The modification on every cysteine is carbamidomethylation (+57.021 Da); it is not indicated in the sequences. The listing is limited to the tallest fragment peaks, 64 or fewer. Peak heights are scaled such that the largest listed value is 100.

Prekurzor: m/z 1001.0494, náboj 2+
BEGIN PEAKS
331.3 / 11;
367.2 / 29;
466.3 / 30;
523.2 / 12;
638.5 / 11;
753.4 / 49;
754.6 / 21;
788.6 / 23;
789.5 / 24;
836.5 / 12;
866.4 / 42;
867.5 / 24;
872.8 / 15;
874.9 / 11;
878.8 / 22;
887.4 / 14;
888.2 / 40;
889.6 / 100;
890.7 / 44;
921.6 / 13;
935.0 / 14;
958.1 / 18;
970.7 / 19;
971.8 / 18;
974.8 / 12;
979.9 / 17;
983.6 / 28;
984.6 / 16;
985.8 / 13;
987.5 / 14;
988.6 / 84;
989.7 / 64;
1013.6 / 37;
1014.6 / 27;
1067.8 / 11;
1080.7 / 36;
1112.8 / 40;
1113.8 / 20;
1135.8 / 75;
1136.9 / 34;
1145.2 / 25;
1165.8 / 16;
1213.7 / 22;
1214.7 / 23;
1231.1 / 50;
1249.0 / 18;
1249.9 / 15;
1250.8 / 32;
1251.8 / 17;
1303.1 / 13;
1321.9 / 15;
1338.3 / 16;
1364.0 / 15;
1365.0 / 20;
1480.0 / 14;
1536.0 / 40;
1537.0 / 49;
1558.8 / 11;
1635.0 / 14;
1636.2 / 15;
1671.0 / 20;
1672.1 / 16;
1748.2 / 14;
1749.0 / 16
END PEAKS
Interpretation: [+26.0157]-VQLVGDDLFVTNTEILAK
Chance of being right: 0.90
Modifications: an acetaldehyde adduct on the N-terminus | Mass error: +0.6 ppm | Matched intensity: 61% | Bonds covered: 11 of 17 | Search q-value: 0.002 | Taxon: Staphylococcus aureus | Neutral mass: 2000.084 Da | Order not fixed by the main ion series: V1-Q2, N12-I15, L16-K18
Matched peaks: 331.3 y3 | 788.6 y7 | 889.6 y8 | 988.6 y9 | 1135.8 y10 | 1249.0 y11 | 1364.0 y12 | 1536.0 y14 | 1635.0 y15 | 1748.2 y16 | 874.9 y16²⁺ | 367.2 b3 | 466.3 b4 | 523.2 b5 | 638.5 b6 | 753.4 b7 | 866.4 b8 | 1013.6 b9 | 1112.8 b10 | 1213.7 b11 | 1671.0 b15 | 970.7 y9-H2O | 754.6 b7 isotope | 867.5 b8 isotope | 890.7 y8 isotope | 989.7 y9 isotope | 1014.6 b9 isotope | 1113.8 b10 isotope | 1136.9 y10 isotope | 1249.9 y11 isotope | 1636.2 y15 isotope | 1672.1 b15 isotope | 1749.0 y16 isotope

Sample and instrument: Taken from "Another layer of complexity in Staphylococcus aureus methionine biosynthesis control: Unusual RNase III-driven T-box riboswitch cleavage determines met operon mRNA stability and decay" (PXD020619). Taxonomy: Staphylococcus aureus subsp. aureus str. Newman. Sample details: strain: Newman; material: cells; medium: chemically defined medium without methionine; treatment: methionine addition after methionine deprivation; dose: 10 mM methionine; time: 240 min after methionine addition; method: Orbitrap Elite, label-free. Digest: trypsin. Fragmentation by CID. Low-resolution MS/MS; allow 0.5 m/z on fragment masses.